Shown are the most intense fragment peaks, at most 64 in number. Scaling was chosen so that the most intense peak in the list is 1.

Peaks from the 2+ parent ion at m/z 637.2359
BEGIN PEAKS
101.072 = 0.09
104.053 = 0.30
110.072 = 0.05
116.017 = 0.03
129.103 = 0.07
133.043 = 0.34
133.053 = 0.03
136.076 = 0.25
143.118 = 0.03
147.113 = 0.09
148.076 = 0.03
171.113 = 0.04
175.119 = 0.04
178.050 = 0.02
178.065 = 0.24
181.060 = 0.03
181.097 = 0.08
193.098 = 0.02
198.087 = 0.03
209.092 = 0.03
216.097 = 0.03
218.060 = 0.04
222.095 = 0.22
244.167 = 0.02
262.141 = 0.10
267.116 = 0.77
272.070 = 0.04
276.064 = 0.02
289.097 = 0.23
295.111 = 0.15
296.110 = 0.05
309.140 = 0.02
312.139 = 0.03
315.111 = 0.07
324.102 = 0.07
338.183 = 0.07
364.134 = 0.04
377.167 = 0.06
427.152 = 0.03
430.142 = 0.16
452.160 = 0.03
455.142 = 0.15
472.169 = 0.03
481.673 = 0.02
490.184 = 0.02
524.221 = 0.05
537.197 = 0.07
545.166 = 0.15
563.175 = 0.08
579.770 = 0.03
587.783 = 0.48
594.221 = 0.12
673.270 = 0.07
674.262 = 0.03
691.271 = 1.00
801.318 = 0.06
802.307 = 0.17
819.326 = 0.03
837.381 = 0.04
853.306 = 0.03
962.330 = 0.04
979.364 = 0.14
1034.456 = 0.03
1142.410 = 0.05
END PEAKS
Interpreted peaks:
691.271  y(6)
267.116  a(2)
133.043  imm. C(cam)
104.053  imm. M
136.076  imm. Y
289.097  y(5)-NH3^2+
802.307  y(7)-NH3
430.142  int(PGC[+57.0215]D)
545.166  int(PGC[+57.0215]DD)
295.111  b(2)
455.142  b(3)
979.364  y(8)
594.221  y(5)
262.141  y(2)
101.072  imm. Q
147.113  y(1)
129.103  y(1)-H2O
537.197  y(4)
324.102  int(YC[+57.0215])
315.111  int(PGC[+57.0215])
377.167  y(3)
801.318  y(7)-H2O
962.330  y(8)-NH3
218.060  int(GC[+57.0215])
452.160  int(YC[+57.0215]Q)
819.326  y(7)
427.152  a(3)
276.064  int(C[+57.0215]D)
481.673  y(8)-NH3^2+
490.184  y(8)^2+
Peptide call: MYC[+57.0215]QPGC[+57.0215]DDK
Certainty: very high, 99%
Next best: none close
Modifications: carbamidomethylation on C3 and carbamidomethylation on C7 | Molecular formula: C50H76N14O19S3 | Calculated monoisotopic mass: 1272.4573 Da | Precursor mass error: -0.1 ppm | Cleavages seen: 8 of 9 | Measured neutral mass: 1272.457 Da

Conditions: Proteins were subjected to digestion with trypsin. Fragmentation = HCD.